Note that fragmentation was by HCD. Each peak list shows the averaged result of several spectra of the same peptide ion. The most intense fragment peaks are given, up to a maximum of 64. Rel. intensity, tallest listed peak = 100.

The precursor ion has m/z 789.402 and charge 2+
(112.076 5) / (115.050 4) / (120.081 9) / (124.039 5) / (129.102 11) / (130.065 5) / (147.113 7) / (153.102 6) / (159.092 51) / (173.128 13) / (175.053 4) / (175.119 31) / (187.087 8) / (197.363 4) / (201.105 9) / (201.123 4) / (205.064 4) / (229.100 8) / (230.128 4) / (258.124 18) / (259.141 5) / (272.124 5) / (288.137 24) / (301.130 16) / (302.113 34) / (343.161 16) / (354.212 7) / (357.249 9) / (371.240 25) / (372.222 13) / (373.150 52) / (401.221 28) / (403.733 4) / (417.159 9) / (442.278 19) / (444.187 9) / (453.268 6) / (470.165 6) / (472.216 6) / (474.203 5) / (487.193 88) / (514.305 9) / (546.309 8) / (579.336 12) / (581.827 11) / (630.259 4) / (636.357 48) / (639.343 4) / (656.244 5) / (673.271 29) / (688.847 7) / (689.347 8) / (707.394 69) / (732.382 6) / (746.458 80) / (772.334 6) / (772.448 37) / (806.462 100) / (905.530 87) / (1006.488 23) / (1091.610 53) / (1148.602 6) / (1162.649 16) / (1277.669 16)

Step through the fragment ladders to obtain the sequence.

Precursor m/z 789.402, charge 2+, neutral mass 1576.789 Da.

In the y series, reading runs from the C-terminus and begins at water plus a proton (19.018):
y1 175.119: +156.101 = R
y3 371.240: +196.121 = a gap that fits P + V (order open)
y4 442.278: +71.038 = A
y5 579.336: +137.058 = H
y6 636.357: +57.021 = G
y7 707.394: +71.037 = A
y8 806.462: +99.068 = V
y9 905.530: +99.068 = V
y10 1091.610: +186.080 = W
y11 1162.649: +71.039 = A
y12 1277.669: +115.020 = D
Last y ion to whole peptide (MH+): 300.13 = a gap that fits H + Y, or N + W (order open)

Reading the b ions from the N-terminus, with a proton (1.007) as the start:
b? 115.050: +114.043 = a gap consistent with N, or G + G
b? 301.130: +186.080 = W
b? 487.193: +186.063 = a gap that fits W, or A + D, or E + G (order open)
b? 673.271: +186.078 = W
b? 772.334: +99.063 = V

Combined: (114.043 Da)WDAWVVAGHA(196.121 Da)R. These steps give only the mass of each gap.

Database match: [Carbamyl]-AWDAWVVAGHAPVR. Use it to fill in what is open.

[Carbamyl]-A accounts for the 114.043 gap (calc. 114.043).
PV accounts for the 196.121 gap (calc. 196.121).
Calculated mass 1576.790 Da; observed 1576.789 Da.

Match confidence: 99%
Ions assigned: 115.050 [b1], 159.092 [Imm-W], 175.119 [y1], 230.128 [internal-AW-CO], 258.124 [internal-AW], 301.130 [b2], 302.113 [internal-WD], 371.240 [y3], 373.150 [internal-WDA], 403.733 [y8²⁺], 442.278 [y4], 453.268 [y9²⁺], 472.216 [internal-DAWV], 487.193 [b4], 546.309 [y10²⁺], 579.336 [y5], 581.827 [y11²⁺], 636.357 [y6], 639.343 [y12²⁺], 673.271 [b5], 707.394 [y7], 732.382 [y13²⁺], 772.334 [b6], 806.462 [y8], 905.530 [y9], 1091.610 [y10], 1162.649 [y11], 1277.669 [y12]